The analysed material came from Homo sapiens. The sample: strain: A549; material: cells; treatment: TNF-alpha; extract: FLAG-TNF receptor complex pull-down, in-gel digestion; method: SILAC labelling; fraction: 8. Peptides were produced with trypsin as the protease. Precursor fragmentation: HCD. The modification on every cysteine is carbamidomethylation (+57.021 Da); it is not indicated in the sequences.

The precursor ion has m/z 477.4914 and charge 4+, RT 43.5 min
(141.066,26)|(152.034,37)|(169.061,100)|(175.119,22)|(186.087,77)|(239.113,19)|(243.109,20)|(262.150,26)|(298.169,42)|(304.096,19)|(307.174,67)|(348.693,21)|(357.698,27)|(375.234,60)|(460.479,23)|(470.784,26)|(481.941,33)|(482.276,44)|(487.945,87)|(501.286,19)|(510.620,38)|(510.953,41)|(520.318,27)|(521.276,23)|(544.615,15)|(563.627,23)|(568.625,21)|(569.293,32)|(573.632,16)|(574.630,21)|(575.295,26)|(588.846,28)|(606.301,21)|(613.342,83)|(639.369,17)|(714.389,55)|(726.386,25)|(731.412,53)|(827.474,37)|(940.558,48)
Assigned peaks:
y1 +R 175.119
y2 +S 262.150
y3 +I 375.234
y5 +HT 613.342
y5^2 307.174
y6 +T 714.389
y6^2 357.698
y7 +L 827.474
y8 +L 940.558
y8^2 470.784
y9^2 +V 520.318
y10^2 +H 588.846
y11^2 +T 639.369
y13^2 +PS 731.412
y13^3 487.945
y5-H2O^2 298.169
y6-H2O^2 348.693
internal QG 186.087
internal TH 239.113
Suggested sequence: [Carbamyl]-GQGCPSTHVLLTHTISR - 90%
Elemental formula: C79H131N27O26S | Monoisotopic mass: 1905.9479 Da | Bonds covered: 11 of 16 | Source protein: Tumor necrosis factor (TNF, P01375) | Taxon: Homo sapiens | Measured neutral mass: 1905.936 Da | Residues whose order the peaks leave open: G1-C4, P5-S6, H13-T14